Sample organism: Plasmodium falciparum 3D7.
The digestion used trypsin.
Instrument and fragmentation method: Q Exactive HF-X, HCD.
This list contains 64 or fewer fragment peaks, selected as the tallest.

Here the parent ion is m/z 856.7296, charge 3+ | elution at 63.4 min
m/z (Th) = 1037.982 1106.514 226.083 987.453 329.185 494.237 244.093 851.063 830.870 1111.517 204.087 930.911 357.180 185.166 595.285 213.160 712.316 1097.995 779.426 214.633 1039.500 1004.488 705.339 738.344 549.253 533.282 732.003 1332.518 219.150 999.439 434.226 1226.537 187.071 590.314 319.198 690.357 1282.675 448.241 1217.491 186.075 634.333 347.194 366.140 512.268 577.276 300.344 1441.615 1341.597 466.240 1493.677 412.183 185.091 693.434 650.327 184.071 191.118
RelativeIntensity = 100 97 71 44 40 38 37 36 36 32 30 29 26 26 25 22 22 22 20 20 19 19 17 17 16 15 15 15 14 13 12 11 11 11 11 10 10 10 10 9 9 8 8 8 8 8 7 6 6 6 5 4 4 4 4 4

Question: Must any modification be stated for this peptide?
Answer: Reportable modification: yes; acetylation on the N-terminus.

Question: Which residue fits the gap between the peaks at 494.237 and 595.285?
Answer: Gap: 101.048 | Match: threonine (T) | Residue mass: 101.048

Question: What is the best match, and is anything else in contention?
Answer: (ac)-SNIHTLAEYRDDYAENTPFNR (0.99)

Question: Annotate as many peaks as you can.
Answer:
226.08: b2-H2O
244.09: b2
329.19: a3
357.18: b3
466.24: a4
494.24: b4
533.28: y4
577.28: b5-H2O
595.29: b5
634.33: y5
690.36: b6-H2O
830.87: y13^2
851.06: precursor-NH3^3
930.91: y15^2
987.45: y16^2
1037.98: y17^2
1098.00: y18-NH3^2
1106.51: y18^2
1111.52: y9
1226.54: y10
1341.60: y11

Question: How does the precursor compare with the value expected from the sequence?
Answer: Using the theoretical m/z of 856.7298, one obtains an error of -0.3 ppm.

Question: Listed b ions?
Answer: b2, b3, b4 and b5.